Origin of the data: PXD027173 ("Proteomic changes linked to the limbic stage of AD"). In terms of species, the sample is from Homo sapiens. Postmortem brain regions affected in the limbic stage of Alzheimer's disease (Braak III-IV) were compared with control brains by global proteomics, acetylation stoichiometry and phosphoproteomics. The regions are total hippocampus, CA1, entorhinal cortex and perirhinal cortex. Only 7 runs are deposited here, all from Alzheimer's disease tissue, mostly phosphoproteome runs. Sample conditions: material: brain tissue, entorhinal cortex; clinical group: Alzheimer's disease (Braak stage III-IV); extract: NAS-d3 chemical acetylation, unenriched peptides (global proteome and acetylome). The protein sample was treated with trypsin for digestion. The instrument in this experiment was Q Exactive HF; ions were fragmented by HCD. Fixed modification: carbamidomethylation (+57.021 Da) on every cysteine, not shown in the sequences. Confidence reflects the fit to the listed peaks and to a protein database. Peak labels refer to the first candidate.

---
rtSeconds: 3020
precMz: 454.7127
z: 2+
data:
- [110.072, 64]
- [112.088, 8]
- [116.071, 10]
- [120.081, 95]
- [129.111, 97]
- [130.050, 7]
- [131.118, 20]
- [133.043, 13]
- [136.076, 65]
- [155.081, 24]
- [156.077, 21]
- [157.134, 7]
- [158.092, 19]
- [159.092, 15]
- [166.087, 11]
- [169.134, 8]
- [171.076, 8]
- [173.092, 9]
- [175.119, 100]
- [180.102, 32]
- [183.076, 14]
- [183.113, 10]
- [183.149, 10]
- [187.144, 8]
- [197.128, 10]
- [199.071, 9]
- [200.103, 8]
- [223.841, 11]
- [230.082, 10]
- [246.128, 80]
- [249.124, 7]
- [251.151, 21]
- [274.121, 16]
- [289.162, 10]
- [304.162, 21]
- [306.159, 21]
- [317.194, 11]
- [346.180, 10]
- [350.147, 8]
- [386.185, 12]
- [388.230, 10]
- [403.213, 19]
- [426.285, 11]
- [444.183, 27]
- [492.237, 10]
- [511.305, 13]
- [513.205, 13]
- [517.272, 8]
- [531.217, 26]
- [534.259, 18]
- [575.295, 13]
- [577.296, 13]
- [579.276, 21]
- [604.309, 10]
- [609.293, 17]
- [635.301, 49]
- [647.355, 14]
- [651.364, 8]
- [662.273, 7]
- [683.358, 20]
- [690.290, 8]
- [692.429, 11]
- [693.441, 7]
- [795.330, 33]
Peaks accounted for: y1 +R (175.12) | y2 +M (306.16) | y3 +P (403.21) | y4 +M (534.26) | y5 +T (635.30) | y6 +C (795.33) | b2 +IC (274.12) | y1-17 (158.09) | y3-17 (386.19) | a2 (246.13) | immonium R-17 (112.09) | immonium C(cam) (133.04)
First choice: ICTMPMR [99%]
Elemental formula: C36H65N11O10S3
Calculated mass: 907.4078 Da
Cleavages seen: 6 of 6
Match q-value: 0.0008
Organism: Homo sapiens
Observed mass: 907.411 Da
Specificity: one end was not made by the enzyme
Residues the ladder does not order: none